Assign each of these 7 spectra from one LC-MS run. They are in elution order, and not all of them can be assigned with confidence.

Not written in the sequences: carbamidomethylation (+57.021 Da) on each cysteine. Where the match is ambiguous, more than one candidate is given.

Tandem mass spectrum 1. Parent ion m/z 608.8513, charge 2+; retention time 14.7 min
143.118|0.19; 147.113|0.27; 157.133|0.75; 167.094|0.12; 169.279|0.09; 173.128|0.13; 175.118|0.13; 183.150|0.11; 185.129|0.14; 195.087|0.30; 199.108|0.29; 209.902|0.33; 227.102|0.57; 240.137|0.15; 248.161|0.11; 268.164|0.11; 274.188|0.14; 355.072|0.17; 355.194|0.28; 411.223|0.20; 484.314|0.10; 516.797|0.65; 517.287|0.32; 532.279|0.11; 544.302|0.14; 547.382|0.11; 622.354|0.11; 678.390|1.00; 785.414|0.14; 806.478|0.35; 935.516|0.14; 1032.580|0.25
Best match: ALPEKPAVYTK
Chance of being right: 99%
Modified residues: none
Precursor error: +1.4 ppm
Intensity explained: 63%
Bond coverage: 7 of 10
Explained peaks:
143.118|0.19 = unknown; 147.113|0.27 = y1; 157.133|0.75 = a2; 167.094|0.12 = unknown; 169.279|0.09 = unknown; 173.128|0.13 = unknown; 175.118|0.13 = unknown; 183.150|0.11 = unknown; 185.129|0.14 = b2; 195.087|0.30 = unknown; 199.108|0.29 = int(PE-CO); 209.902|0.33 = unknown; 227.102|0.57 = int(PE); 240.137|0.15 = unknown; 248.161|0.11 = y2; 268.164|0.11 = int(PAV); 274.188|0.14 = unknown; 355.072|0.17 = unknown; 355.194|0.28 = unknown; 411.223|0.20 = b4; 484.314|0.10 = unknown; 516.797|0.65 = y9++; 517.287|0.32 = unknown; 532.279|0.11 = int(PAVYT); 544.302|0.14 = unknown; 547.382|0.11 = unknown; 622.354|0.11 = int(PEKPAV); 678.390|1.00 = y6; 785.414|0.14 = unknown; 806.478|0.35 = b8; 935.516|0.14 = y8; 1032.580|0.25 = y9

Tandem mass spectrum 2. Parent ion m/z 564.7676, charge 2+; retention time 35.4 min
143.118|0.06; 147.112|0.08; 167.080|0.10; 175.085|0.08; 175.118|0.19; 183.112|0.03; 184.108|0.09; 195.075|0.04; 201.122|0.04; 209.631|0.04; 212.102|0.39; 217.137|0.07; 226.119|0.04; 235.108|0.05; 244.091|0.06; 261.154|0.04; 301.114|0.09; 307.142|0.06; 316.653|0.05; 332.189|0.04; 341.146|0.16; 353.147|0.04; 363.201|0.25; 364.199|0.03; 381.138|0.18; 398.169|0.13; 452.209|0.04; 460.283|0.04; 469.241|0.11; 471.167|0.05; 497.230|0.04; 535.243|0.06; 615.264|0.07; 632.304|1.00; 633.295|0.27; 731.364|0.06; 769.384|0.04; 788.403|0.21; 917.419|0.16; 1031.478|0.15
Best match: PNEGVPGDSTR
Chance of being right: 99%
Modified residues: none
Precursor error: -0.1 ppm
Intensity explained: 79%
Bond coverage: 8 of 10
Explained peaks:
143.118|0.06 = unknown; 147.112|0.08 = unknown; 167.080|0.10 = unknown; 175.085|0.08 = unknown; 175.118|0.19 = y1; 183.112|0.03 = unknown; 184.108|0.09 = a2; 195.075|0.04 = b2-NH3; 201.122|0.04 = unknown; 209.631|0.04 = unknown; 212.102|0.39 = b2; 217.137|0.07 = unknown; 226.119|0.04 = unknown; 235.108|0.05 = unknown; 244.091|0.06 = int(NE); 261.154|0.04 = unknown; 301.114|0.09 = int(NEG); 307.142|0.06 = unknown; 316.653|0.05 = y6++; 332.189|0.04 = unknown; 341.146|0.16 = b3; 353.147|0.04 = unknown; 363.201|0.25 = y3; 364.199|0.03 = unknown; 381.138|0.18 = b4-NH3; 398.169|0.13 = b4; 452.209|0.04 = unknown; 460.283|0.04 = unknown; 469.241|0.11 = a5; 471.167|0.05 = unknown; 497.230|0.04 = b5; 535.243|0.06 = y5; 615.264|0.07 = y6-NH3; 632.304|1.00 = y6; 633.295|0.27 = b7-H2O; 731.364|0.06 = y7; 769.384|0.04 = unknown; 788.403|0.21 = y8; 917.419|0.16 = y9; 1031.478|0.15 = y10

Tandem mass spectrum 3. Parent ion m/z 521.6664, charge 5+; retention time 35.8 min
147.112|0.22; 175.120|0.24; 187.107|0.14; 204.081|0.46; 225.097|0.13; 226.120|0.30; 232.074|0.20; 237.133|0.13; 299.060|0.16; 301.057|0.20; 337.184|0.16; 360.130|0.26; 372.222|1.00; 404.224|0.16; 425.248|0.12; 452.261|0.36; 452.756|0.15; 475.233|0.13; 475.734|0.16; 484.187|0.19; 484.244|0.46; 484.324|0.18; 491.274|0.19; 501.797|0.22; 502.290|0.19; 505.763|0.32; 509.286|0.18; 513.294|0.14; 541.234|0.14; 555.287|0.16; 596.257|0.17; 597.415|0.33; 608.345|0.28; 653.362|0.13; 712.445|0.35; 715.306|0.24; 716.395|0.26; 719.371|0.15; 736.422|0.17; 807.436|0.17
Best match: KLQCVDLH[Oxidation]VISNDVCAQVHPQK
Chance of being right: 35%
Explained peaks:
147.112|0.22 = y1; 175.120|0.24 = unknown; 187.107|0.14 = unknown; 204.081|0.46 = unknown; 225.097|0.13 = unknown; 226.120|0.30 = unknown; 232.074|0.20 = unknown; 237.133|0.13 = unknown; 299.060|0.16 = unknown; 301.057|0.20 = unknown; 337.184|0.16 = unknown; 360.130|0.26 = int(CAQ); 372.222|1.00 = y3; 404.224|0.16 = y7++; 425.248|0.12 = unknown; 452.261|0.36 = unknown; 452.756|0.15 = unknown; 475.233|0.13 = unknown; 475.734|0.16 = y8-NH3++; 484.187|0.19 = unknown; 484.244|0.46 = y8++; 484.324|0.18 = unknown; 491.274|0.19 = y4-H2O; 501.797|0.22 = unknown; 502.290|0.19 = unknown; 505.763|0.32 = b8++; 509.286|0.18 = y4; 513.294|0.14 = unknown; 541.234|0.14 = unknown; 555.287|0.16 = b9++; 596.257|0.17 = unknown; 597.415|0.33 = unknown; 608.345|0.28 = y5; 653.362|0.13 = unknown; 712.445|0.35 = unknown; 715.306|0.24 = unknown; 716.395|0.26 = unknown; 719.371|0.15 = y6-NH3; 736.422|0.17 = y6; 807.436|0.17 = y7

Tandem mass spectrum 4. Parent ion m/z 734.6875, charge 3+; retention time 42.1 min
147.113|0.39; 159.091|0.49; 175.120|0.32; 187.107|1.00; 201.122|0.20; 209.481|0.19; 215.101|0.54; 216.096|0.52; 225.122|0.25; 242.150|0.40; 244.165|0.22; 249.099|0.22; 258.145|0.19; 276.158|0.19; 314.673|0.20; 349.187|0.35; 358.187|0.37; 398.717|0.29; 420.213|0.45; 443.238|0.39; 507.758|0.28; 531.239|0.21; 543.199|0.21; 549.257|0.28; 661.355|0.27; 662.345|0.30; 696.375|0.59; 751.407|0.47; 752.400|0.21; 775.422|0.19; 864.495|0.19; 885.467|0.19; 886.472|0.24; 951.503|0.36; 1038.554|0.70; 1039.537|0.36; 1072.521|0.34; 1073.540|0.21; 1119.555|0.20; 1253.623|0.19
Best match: LQSGTHCLWTDQLLQ[Deamidated]GSEK
Chance of being right: 90%
Modified residues: deamidation on Q15
Precursor error: -0.7 ppm
Intensity explained: 33%
Bond coverage: 8 of 18
Explained peaks:
147.113|0.39 = y1; 159.091|0.49 = W immonium; 175.120|0.32 = unknown; 187.107|1.00 = unknown; 201.122|0.20 = unknown; 209.481|0.19 = unknown; 215.101|0.54 = unknown; 216.096|0.52 = unknown; 225.122|0.25 = b2-NH3; 242.150|0.40 = b2; 244.165|0.22 = unknown; 249.099|0.22 = unknown; 258.145|0.19 = y2-H2O; 276.158|0.19 = y2; 314.673|0.20 = unknown; 349.187|0.35 = unknown; 358.187|0.37 = unknown; 398.717|0.29 = unknown; 420.213|0.45 = y4; 443.238|0.39 = y8-H2O++; 507.758|0.28 = unknown; 531.239|0.21 = y5-H2O; 543.199|0.21 = unknown; 549.257|0.28 = y5; 661.355|0.27 = unknown; 662.345|0.30 = y6; 696.375|0.59 = unknown; 751.407|0.47 = unknown; 752.400|0.21 = unknown; 775.422|0.19 = y7; 864.495|0.19 = unknown; 885.467|0.19 = y8-H2O; 886.472|0.24 = y8-NH3; 951.503|0.36 = unknown; 1038.554|0.70 = unknown; 1039.537|0.36 = unknown; 1072.521|0.34 = unknown; 1073.540|0.21 = unknown; 1119.555|0.20 = y10; 1253.623|0.19 = unknown

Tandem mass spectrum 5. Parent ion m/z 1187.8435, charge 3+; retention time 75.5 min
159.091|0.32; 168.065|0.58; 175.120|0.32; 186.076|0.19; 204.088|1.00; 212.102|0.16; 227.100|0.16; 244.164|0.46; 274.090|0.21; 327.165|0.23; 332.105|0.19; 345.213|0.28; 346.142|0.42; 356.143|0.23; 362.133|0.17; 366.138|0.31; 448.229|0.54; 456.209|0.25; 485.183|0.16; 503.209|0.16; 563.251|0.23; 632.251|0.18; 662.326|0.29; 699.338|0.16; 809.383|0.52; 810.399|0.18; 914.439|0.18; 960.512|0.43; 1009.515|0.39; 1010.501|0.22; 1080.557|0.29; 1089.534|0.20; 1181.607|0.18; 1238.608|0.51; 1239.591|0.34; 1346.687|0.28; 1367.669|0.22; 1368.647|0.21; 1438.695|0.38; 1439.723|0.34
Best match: GLCGNFN[Deamidated]GDTTDDFTTSM[Oxidation]GIAEGTASLFVDSWR picked at isotope +2
Chance of being right: 70%
Other possibilities: GLCGN[Deamidated]FNGDTTDDFTTSM[Oxidation]GIAEGTASLFVDSWR picked at isotope +2, 10%; GLCGNFNGDTTDDFTTSM[Oxidation]GIAEGTASLFVDSWR picked at isotope +3, 5%
Deamidation and a 13C precursor both add about 1 Da.
Explained peaks for the first candidate:
159.091|0.32 = W immonium; 168.065|0.58 = unknown; 175.120|0.32 = y1; 186.076|0.19 = unknown; 204.088|1.00 = unknown; 212.102|0.16 = unknown; 227.100|0.16 = unknown; 244.164|0.46 = unknown; 274.090|0.21 = unknown; 327.165|0.23 = unknown; 332.105|0.19 = int(CGN); 345.213|0.28 = unknown; 346.142|0.42 = unknown; 356.143|0.23 = unknown; 362.133|0.17 = unknown; 366.138|0.31 = unknown; 448.229|0.54 = y3; 456.209|0.25 = unknown; 485.183|0.16 = b5-NH3; 503.209|0.16 = unknown; 563.251|0.23 = y4; 632.251|0.18 = b6-NH3; 662.326|0.29 = y5; 699.338|0.16 = unknown; 809.383|0.52 = y6; 810.399|0.18 = unknown; 914.439|0.18 = unknown; 960.512|0.43 = unknown; 1009.515|0.39 = y8; 1010.501|0.22 = unknown; 1080.557|0.29 = y9; 1089.534|0.20 = unknown; 1181.607|0.18 = y10; 1238.608|0.51 = y11; 1239.591|0.34 = unknown; 1346.687|0.28 = unknown; 1367.669|0.22 = y12; 1368.647|0.21 = unknown; 1438.695|0.38 = y13; 1439.723|0.34 = unknown

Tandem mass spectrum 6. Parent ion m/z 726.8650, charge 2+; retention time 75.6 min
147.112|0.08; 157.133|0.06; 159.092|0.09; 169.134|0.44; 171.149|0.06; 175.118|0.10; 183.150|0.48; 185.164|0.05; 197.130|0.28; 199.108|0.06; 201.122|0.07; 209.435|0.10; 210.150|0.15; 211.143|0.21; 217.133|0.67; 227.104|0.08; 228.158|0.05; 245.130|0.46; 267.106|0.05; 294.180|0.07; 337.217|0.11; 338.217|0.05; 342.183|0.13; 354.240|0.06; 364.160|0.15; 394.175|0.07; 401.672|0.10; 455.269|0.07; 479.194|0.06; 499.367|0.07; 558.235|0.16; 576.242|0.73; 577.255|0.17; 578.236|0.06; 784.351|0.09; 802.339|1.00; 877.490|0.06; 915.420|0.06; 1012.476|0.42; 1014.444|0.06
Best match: PVPFPIPEPDGCK
Chance of being right: 99%
Modified residues: only the fixed ones
Precursor error: +2.4 ppm
Intensity explained: 60%
Bond coverage: 9 of 12
Explained peaks:
147.112|0.08 = y1; 157.133|0.06 = unknown; 159.092|0.09 = unknown; 169.134|0.44 = a2; 171.149|0.06 = unknown; 175.118|0.10 = unknown; 183.150|0.48 = int(PI-CO); 185.164|0.05 = unknown; 197.130|0.28 = b2; 199.108|0.06 = int(PE-CO); 201.122|0.07 = unknown; 209.435|0.10 = unknown; 210.150|0.15 = unknown; 211.143|0.21 = int(PI); 217.133|0.67 = unknown; 227.104|0.08 = int(PE); 228.158|0.05 = unknown; 245.130|0.46 = unknown; 267.106|0.05 = unknown; 294.180|0.07 = b3; 337.217|0.11 = unknown; 338.217|0.05 = unknown; 342.183|0.13 = unknown; 354.240|0.06 = unknown; 364.160|0.15 = y3; 394.175|0.07 = unknown; 401.672|0.10 = y7++; 455.269|0.07 = unknown; 479.194|0.06 = y4; 499.367|0.07 = unknown; 558.235|0.16 = y5-H2O; 576.242|0.73 = y5; 577.255|0.17 = unknown; 578.236|0.06 = unknown; 784.351|0.09 = unknown; 802.339|1.00 = y7; 877.490|0.06 = unknown; 915.420|0.06 = y8; 1012.476|0.42 = y9; 1014.444|0.06 = unknown

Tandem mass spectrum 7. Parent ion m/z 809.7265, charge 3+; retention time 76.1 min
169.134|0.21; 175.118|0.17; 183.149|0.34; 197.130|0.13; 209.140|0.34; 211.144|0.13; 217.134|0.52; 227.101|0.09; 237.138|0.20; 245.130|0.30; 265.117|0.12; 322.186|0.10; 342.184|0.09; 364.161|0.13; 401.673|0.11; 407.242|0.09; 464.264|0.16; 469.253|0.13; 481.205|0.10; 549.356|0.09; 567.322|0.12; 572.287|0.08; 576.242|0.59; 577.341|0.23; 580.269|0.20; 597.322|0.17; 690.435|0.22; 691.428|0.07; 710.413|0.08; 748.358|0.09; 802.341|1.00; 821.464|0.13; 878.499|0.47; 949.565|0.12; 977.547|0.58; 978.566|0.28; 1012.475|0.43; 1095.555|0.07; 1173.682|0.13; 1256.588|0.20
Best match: HVEDVPAFQALGSLNDLQFFR and an aluminium ion in place of three protons (+23.958 Da), position not fixed by the fragments
Chance of being right: 40%
Explained peaks:
169.134|0.21 = unknown; 175.118|0.17 = y1; 183.149|0.34 = unknown; 197.130|0.13 = unknown; 209.140|0.34 = a2; 211.144|0.13 = unknown; 217.134|0.52 = unknown; 227.101|0.09 = unknown; 237.138|0.20 = unknown; 245.130|0.30 = unknown; 265.117|0.12 = unknown; 322.186|0.10 = y2; 342.184|0.09 = unknown; 364.161|0.13 = unknown; 401.673|0.11 = unknown; 407.242|0.09 = unknown; 464.264|0.16 = unknown; 469.253|0.13 = y3; 481.205|0.10 = b4; 549.356|0.09 = unknown; 567.322|0.12 = unknown; 572.287|0.08 = unknown; 576.242|0.59 = unknown; 577.341|0.23 = unknown; 580.269|0.20 = b5; 597.322|0.17 = unknown; 690.435|0.22 = unknown; 691.428|0.07 = unknown; 710.413|0.08 = unknown; 748.358|0.09 = b7; 802.341|1.00 = unknown; 821.464|0.13 = unknown; 878.499|0.47 = unknown; 949.565|0.12 = unknown; 977.547|0.58 = unknown; 978.566|0.28 = unknown; 1012.475|0.43 = unknown; 1095.555|0.07 = unknown; 1173.682|0.13 = unknown; 1256.588|0.20 = unknown

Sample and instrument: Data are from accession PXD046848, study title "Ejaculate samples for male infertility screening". The origin of the sample is Homo sapiens. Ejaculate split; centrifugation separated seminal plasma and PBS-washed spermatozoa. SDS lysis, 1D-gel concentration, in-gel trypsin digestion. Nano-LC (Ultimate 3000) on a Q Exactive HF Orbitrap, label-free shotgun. Proteolysis: trypsin. The measurements were made on Q Exactive HF.